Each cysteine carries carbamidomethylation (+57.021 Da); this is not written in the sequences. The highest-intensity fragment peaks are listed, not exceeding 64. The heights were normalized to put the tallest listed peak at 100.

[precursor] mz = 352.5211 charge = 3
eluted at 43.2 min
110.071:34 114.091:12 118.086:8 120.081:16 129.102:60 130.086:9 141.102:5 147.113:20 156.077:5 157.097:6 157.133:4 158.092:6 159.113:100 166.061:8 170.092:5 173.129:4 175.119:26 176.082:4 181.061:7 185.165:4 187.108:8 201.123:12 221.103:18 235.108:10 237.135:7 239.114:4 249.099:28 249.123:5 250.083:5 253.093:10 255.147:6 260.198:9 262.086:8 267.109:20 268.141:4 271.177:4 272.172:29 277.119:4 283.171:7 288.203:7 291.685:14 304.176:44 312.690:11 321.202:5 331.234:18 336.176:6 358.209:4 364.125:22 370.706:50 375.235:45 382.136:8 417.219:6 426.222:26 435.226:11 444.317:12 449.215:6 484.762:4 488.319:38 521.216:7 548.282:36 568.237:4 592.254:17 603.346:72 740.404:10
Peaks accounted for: 175.12 [y1], 288.20 [y2], 375.24 [y3], 488.32 [y4], 603.35 [y5], 740.40 [y6], 370.71 [y6(2+)], 435.23 [y7(2+)], 484.76 [y8(2+)], 187.11 [b2], 568.24 [b5], 158.09 [y1-NH3], 271.18 [y2-NH3], 358.21 [y3-NH3], 426.22 [y7-H2O(2+)], 159.11 [a2], 173.13 [internal IS-CO], 201.12 [internal IS], 239.11 [internal EH-CO], 249.10 [internal EH-H2O], 253.09 [internal HD], 267.11 [internal EH], 364.13 [internal EHD-H2O], 382.14 [internal EHD], 110.07 [Imm-H]
Putative peptide: SVEHDISLR 0.99
Modified residues: none
Chemical formula: C44H74N14O16
Calculated mass: 1054.5407 Da
Error: +0.7 ppm
Intensity explained: 55%
Bonds covered: 8 of 8
Order taken from the database: none

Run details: The peptides result from digestion with trypsin. Spectra from Orbitrap Exploris 480, fragmentation method HCD.